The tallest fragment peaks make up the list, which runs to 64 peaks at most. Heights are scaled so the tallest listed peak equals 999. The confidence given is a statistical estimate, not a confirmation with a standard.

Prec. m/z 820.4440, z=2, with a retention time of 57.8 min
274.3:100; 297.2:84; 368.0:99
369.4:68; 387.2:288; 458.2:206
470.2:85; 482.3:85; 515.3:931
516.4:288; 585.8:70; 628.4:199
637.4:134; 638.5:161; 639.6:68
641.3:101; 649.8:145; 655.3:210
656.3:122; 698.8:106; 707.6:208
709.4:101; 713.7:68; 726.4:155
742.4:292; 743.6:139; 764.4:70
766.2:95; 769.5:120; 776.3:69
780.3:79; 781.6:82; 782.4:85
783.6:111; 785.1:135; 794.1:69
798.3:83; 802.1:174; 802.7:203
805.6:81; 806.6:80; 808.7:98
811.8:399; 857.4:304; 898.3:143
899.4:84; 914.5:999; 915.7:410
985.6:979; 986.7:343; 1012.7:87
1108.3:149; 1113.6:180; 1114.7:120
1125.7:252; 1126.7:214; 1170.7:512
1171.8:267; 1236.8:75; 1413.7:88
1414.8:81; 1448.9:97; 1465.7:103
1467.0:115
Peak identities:
274.3  y(2)+
369.4  y(3)-H2O+
387.2  y(3)+
458.2  y(4)+
470.2  b(4)+
515.3  y(5)+
516.4  y(5)+ isotope
585.8  y(12)++
628.4  y(6)+
649.8  y(13)++
655.3  b(6)+
707.6  y(14)++
709.4  b(7)-NH3+
726.4  b(7)+
742.4  y(7)+
811.8  p-H2O++
857.4  y(8)+
898.3  b(9)+
899.4  b(9)+ isotope
914.5  y(9)+
915.7  y(9)+ isotope
985.6  y(10)+
986.7  y(10)+ isotope
1113.6  y(11)+
1114.7  y(11)+ isotope
1125.7  b(11)+
1126.7  b(11)+ isotope
1170.7  y(12)+
1171.8  y(12)+ isotope
1413.7  y(14)+
1414.8  y(14)+ isotope
1465.7  b(15)+
Peptide: LLDQGQAGDNIGALVR
Probability correct: 99%
Other possibilities: nothing close
Mods: none; Elemental formula: C69H118N22O24; Theoretical neutral mass: 1638.8689 Da; Precursor error: +2.8 ppm; Share of listed intensity explained: 73%; Cleavages seen: 14 of 15; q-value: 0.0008; Residues whose order the peaks leave open: none

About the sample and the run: The proteins were cleaved with trypsin. Data acquired on LTQ Orbitrap Elite. The fragment scans are low resolution (about ±0.5 m/z).